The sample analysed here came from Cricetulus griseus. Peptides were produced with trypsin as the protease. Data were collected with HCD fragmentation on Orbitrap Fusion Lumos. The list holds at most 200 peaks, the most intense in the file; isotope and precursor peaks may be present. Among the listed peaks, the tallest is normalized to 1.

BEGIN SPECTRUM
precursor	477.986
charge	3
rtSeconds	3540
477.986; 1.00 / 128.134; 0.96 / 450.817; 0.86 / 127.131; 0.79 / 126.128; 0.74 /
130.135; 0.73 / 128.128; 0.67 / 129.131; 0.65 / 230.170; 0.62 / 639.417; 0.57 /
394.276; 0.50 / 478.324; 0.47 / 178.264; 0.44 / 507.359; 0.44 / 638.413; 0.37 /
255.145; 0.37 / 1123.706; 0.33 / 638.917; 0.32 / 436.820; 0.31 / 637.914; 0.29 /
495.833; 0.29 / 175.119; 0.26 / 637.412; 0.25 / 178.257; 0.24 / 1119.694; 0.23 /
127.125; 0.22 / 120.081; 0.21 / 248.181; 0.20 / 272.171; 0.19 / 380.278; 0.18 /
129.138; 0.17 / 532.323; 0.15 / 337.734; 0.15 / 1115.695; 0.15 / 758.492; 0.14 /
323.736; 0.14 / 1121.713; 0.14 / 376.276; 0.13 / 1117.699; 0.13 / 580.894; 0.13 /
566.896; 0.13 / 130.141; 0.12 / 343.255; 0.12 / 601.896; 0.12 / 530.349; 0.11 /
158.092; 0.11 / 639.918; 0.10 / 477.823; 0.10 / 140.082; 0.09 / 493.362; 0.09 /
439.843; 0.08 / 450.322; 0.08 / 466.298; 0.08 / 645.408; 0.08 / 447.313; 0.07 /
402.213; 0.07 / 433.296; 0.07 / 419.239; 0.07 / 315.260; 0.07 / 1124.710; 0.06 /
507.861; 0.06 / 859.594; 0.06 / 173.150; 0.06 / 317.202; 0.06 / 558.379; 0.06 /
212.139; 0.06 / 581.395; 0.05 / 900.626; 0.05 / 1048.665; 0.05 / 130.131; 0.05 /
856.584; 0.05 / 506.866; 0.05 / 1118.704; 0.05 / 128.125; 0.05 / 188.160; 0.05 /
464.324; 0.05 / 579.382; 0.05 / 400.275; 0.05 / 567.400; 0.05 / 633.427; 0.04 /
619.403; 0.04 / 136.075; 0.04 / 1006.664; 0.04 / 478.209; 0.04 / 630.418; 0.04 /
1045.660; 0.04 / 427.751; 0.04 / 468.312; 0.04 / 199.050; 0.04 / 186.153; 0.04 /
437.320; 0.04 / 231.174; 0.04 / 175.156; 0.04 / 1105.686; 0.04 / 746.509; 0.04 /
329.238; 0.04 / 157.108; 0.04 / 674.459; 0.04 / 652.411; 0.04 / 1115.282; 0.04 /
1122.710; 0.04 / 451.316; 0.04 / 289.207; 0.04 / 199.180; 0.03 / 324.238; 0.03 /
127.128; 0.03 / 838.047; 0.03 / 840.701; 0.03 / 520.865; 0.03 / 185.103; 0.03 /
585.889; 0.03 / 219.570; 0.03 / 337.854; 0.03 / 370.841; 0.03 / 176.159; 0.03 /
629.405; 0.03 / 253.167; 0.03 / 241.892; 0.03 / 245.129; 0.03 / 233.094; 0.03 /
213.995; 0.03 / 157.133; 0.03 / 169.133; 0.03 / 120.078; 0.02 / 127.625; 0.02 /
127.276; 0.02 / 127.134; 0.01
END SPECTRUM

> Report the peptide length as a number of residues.
Peptide length = 8 residues.

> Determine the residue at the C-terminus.
Arginine [R].

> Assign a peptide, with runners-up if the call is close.
1) (+229.16)-SK(+229.16)LILFPR (confidence 99%)

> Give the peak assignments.
120.081: immonium F; 126.128: reporter ion; 127.125: reporter ion; 127.128: reporter ion; 127.131: reporter ion; 127.134: reporter ion; 128.125: reporter ion; 128.128: reporter ion; 128.134: reporter ion; 129.131: reporter ion; 129.138: reporter ion; 130.131: reporter ion; 130.135: reporter ion; 130.141: reporter ion; 157.108: y1-H2O; 158.092: y1-NH3; 175.119: y1; 230.170: tag ion; 231.174: tag ion isotope; 255.145: y2-NH3; 272.171: y2; 289.207: a1; 317.202: b1; 337.734: b2++; 394.276: b3++; 402.213: y3-NH3; 419.239: y3; 450.817: b4++; 451.316: b4++ isotope; 477.986: prec+++; 478.324: prec+++ isotope; 507.359: b5++; 507.861: b5++ isotope; 532.323: y4; 558.379: y7++; 580.894: b6++; 581.395: b6++ isotope; 645.408: y5; 674.459: b2; 758.492: y6; 900.626: b4

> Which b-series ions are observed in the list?
b1, b2, b3, b4, b5 and b6.

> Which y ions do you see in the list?
y1, y2, y3, y4, y5, y6 and y7.

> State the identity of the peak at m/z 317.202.
Peak m/z 317.202 -> b1: the first residue (S), charge 1+.

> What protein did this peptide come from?
Large ribosomal subunit protein eL13 (RPL13, Q9Z313), residues 122 to 129 (shared; other genes: 2).